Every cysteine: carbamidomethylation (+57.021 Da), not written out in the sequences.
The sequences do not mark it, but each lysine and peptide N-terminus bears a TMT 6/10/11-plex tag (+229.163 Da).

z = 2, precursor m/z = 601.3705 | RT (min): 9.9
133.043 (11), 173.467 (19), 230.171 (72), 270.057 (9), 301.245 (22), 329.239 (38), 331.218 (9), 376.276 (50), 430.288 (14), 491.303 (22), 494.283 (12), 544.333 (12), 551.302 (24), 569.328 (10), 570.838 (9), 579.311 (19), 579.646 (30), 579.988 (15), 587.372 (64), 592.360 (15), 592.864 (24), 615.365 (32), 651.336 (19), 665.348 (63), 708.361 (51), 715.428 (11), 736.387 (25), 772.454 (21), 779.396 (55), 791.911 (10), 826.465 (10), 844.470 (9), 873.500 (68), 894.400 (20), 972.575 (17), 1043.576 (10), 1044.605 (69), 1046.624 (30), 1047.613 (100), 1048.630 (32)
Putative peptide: VTGGAPNK (prob. 99%)
Modified residues: only the fixed ones; Elemental formula: C47[13C]8H94N12[15N]2O15; Error: +2.7 ppm; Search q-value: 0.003; Protein match: Uncharacterized protein (CHLRE_14g617900v5, A8HNX3); Location: 36-43; Species: Chlamydomonas reinhardtii; Neutral mass: 1200.726 Da; Order not fixed by the main ion series: P6-N7
Fragment annotation: 230.171 (cleaved tag) | 301.245 (a1) | 329.239 (b1) | 376.276 (y1) | 430.288 (b2) | 544.333 (b4) | 587.372 (y3) | 592.360 (parent-H2O 2+) | 615.365 (b5) | 715.428 (y5) | 772.454 (y6) | 826.465 (b7) | 873.500 (y7)
Apparently also in the isolation window: TYGNACQAGCDK/3 at m/z 601.63, with 491.303 (y2) | 494.283 (b2) | 551.302 (b3) | 651.336 (y3) | 665.348 (b4) | 708.361 (y4) | 736.387 (b5) | 779.396 (y5)

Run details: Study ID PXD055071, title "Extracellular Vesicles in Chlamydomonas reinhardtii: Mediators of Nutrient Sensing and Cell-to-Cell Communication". The sample material stems from Chlamydomonas reinhardtii. Experimental condition: material: extracellular vesicles from culture medium. Enzymatic digestion was performed using trypsin. Setup: Orbitrap Fusion, HCD.